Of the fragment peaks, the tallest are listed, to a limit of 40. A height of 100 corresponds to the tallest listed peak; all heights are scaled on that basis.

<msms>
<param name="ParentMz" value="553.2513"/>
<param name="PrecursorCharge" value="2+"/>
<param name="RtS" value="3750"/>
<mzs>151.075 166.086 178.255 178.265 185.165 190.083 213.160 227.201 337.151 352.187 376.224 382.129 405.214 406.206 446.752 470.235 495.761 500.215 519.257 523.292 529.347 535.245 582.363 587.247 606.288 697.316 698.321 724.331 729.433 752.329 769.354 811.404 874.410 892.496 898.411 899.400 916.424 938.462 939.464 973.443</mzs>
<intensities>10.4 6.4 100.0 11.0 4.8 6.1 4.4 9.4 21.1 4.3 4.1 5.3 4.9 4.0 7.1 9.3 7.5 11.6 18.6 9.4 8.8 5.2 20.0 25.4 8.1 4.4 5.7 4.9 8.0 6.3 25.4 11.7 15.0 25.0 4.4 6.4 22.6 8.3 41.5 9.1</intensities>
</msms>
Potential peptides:
1. VGFTNSYFGN | firm
Modified residues: none; Elemental formula: C51H68N12O16; Precursor error: +0.4 ppm; Bond coverage: 6 of 9; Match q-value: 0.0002; Protein match: Spectrin alpha chain, erythrocytic 1 (SPTA1, P02549); Protein's organism: Homo sapiens; Neutral mass: 1104.488 Da
Fragment ions:
y2	190.083
y3	337.151
b4	405.214
y4	500.215
b5	519.257
y5	587.247
b6	606.288
b7-NH3	752.329
b7	769.354
b8-H2O	898.411
b8-NH3	899.400
b8	916.424
b9	973.443
Another precursor seems to contribute: VIYFPPLQK (2+), giving b2 213.160, b3 376.224, b4 523.292, y5 582.363, y6 729.433, y7 892.496

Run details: In terms of species, the sample is from Homo sapiens. Protease: none. Mass spectrometer Orbitrap Fusion Lumos, fragmentation CID.